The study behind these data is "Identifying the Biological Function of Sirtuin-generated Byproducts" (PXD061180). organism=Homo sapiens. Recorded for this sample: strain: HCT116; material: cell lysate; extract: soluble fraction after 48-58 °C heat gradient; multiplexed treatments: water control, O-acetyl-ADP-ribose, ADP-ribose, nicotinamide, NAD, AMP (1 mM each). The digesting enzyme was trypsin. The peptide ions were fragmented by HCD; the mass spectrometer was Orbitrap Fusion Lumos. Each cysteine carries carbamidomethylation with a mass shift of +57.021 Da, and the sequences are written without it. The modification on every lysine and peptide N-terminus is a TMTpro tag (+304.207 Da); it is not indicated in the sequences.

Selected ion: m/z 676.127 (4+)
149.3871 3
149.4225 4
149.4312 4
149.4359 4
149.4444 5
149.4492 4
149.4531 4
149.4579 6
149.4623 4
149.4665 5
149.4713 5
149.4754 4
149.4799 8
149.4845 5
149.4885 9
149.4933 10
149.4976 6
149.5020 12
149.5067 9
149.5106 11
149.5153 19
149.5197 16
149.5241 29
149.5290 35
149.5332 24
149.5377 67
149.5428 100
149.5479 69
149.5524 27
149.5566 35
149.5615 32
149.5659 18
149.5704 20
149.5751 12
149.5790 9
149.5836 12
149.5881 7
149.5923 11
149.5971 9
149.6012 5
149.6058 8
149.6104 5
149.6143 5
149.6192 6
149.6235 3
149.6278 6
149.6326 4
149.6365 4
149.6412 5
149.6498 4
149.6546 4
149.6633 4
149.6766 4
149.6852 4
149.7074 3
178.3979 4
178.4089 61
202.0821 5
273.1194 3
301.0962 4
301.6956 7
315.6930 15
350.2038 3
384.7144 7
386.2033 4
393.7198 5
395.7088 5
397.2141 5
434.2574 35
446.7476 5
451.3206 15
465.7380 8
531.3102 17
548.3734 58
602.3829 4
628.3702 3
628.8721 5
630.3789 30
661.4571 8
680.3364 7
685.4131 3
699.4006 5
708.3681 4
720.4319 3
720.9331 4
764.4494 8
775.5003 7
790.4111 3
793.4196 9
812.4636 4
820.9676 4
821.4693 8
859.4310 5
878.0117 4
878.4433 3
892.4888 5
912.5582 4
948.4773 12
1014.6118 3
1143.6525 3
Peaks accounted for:
| m/z | ion |
|---|---|
| 451.3206 | y1 |
| 548.3734 | y2 |
| 661.4571 | y3 |
| 775.5003 | y4 |
| 912.5582 | y5 |
| 628.3702 | y8^2+ |
| 720.4319 | y10^2+ |
| 820.9676 | y12^2+ |
| 434.2574 | b1 |
| 531.3102 | b2 |
| 630.3789 | b3 |
| 790.4111 | b4 |
| 948.4773 | b6 |
| 859.4310 | b5-H2O |
| 602.3829 | a3 |
| 628.8721 | y8^2+ isotope |
| 720.9331 | y10^2+ isotope |
| 821.4693 | y12^2+ isotope |
Top hit: EPVCSALNSAILETHNLPK (very high)
Modified residues: only the fixed ones; Chemical formula: C106[13C]14H199N27[15N]4O36S; Calculated monoisotopic mass: 2700.4766 Da; Bonds covered: 13 of 18; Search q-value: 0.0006; Taxon: Homo sapiens; Residues the ladder does not order: S5-A6, N8-S9, A10-I11, L12-T14